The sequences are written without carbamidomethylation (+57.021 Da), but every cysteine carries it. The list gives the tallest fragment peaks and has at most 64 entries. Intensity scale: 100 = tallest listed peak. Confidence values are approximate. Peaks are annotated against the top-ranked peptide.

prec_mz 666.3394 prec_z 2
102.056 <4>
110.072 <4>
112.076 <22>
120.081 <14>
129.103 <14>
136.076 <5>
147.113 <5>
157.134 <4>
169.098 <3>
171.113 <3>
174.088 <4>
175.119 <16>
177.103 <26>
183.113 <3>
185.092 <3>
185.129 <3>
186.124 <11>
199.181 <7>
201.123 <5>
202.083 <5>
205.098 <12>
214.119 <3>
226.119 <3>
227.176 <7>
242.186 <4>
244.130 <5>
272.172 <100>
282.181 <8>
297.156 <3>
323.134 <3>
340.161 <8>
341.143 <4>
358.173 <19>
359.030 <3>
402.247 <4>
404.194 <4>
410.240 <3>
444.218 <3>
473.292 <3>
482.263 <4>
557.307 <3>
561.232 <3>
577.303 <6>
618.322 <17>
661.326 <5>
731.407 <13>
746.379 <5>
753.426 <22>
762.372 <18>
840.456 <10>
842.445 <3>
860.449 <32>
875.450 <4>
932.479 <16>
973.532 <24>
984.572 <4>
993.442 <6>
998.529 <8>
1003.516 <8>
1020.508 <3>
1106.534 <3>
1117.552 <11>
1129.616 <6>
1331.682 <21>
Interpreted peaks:
mz,ion
175.119,y1
272.172,y2
444.218,y4
557.307,y5
753.426,y7
840.456,y8
998.529,y10
205.098,b2
561.232,b6-18
177.103,a2
482.263,internal PVLGD
102.056,immonium E
120.081,immonium F
Assignment: GFEGTSPVLGDPR
Confidence: 0.90
Other candidates: none close
Modifications: none
Formula: C58H90N16O20
Calculated monoisotopic mass: 1330.6517 Da
Share of listed intensity explained: 37%
From protein: Polyketide synthase protein (SMACR_00527, A0A8S8ZZJ1)
Taxon: Sordaria macrospora
Neutral mass: 1330.664 Da

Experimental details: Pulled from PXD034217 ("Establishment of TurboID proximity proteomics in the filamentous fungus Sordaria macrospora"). Taxonomy: Sordaria macrospora. Conditions of this sample: material: mycelium; medium: Sordaria Westergaard's medium with 50 nM biotin and 40 mg/L arginine; time: 4 days growth; treatment: biotin boost 10 µM, 30 min; extract: biotin affinity purification (Strep-Tactin). The peptides result from digestion with trypsin. Analysis was carried out on Q Exactive HF. Peaks come from MaxQuant's processed lists, in which most multiply charged fragments are given as 1+.